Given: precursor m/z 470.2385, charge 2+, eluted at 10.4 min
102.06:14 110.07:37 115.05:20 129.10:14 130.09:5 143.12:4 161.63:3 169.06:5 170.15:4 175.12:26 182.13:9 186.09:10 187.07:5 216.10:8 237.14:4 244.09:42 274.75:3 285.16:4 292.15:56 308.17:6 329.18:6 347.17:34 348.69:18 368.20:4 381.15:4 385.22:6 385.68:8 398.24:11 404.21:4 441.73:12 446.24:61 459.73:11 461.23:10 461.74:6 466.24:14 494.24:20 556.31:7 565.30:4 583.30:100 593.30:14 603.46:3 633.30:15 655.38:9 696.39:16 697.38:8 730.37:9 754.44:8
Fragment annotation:
m/z 175.12: y1 +R
m/z 347.17: y3 +GD
m/z 446.24: y4 +V
m/z 583.30: y5 +H
m/z 292.15: y5²⁺
m/z 696.39: y6 +I
m/z 348.69: y6²⁺
m/z 441.73: y8²⁺ +GE
m/z 115.05: b2 +GG
m/z 244.09: b3 +E
m/z 494.24: b5 +IH
m/z 593.30: b6 +V
m/z 404.21: y7-H2O²⁺
m/z 216.10: a3
m/z 466.24: a5
m/z 461.23: parent-H2O²⁺
m/z 169.06: internal-GE-H2O
m/z 187.07: internal-GE
m/z 237.14: internal-HV
m/z 102.06: immonium E
m/z 110.07: immonium H
Best match: GGEIHVGDR (99%)
Precursor mass error: +5.8 ppm; Backbone bonds with an ion: 7 of 8; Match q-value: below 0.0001; Source protein: 30S ribosomal protein S1 (C3Y92_12240, A0A4P6HRL5); Protein positions: 29-37; Measured neutral mass: 938.462 Da; Order not fixed by the main ion series: G7-D8

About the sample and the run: enzyme=trypsin. How were the spectra acquired? On Orbitrap Exploris 480, using HCD.